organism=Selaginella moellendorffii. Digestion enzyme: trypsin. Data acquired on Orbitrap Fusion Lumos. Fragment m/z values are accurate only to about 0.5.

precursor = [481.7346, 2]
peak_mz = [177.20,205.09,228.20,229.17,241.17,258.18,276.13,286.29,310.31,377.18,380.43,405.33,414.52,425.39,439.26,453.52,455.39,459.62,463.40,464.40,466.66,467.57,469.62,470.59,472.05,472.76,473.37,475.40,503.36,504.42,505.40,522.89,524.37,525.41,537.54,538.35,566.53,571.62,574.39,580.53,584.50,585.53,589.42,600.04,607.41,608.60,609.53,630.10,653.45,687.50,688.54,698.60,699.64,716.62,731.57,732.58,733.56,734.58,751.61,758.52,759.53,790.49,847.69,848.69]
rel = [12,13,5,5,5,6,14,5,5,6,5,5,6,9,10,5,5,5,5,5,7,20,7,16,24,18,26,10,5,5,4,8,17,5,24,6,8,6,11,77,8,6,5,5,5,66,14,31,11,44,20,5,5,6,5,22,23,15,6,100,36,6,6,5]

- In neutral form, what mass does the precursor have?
  By the relation M = (m/z − 1.00728) × 2, M is 961.455 Da.

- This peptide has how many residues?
  It contains 8 residues.

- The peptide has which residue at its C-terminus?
  Residue: lysine (K).

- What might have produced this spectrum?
  #1 GFAYVDYK (confidence 99%)

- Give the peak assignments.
  y_2+ (310.31), y_3+ (425.39), y_4+ (524.37), y_5+ (687.50), y_6+ (758.52), b_2+ (205.09), b_3+ (276.13), b_4+ (439.26), b_6+ (653.45), b_3-H2O+ (258.18), a_2+ (177.20), prec-H2O++ (472.76), y_4+ isotope (525.41), y_5+ isotope (688.54), y_6+ isotope (759.53)

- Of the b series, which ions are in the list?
  b2, b3, b4 and b6.

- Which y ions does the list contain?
  y2, y3, y4, y5 and y6.

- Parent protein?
  RRM domain-containing protein (SELMODRAFT_446044, D8SN86), residues 101 to 108; number of other genes with the same peptide: 2.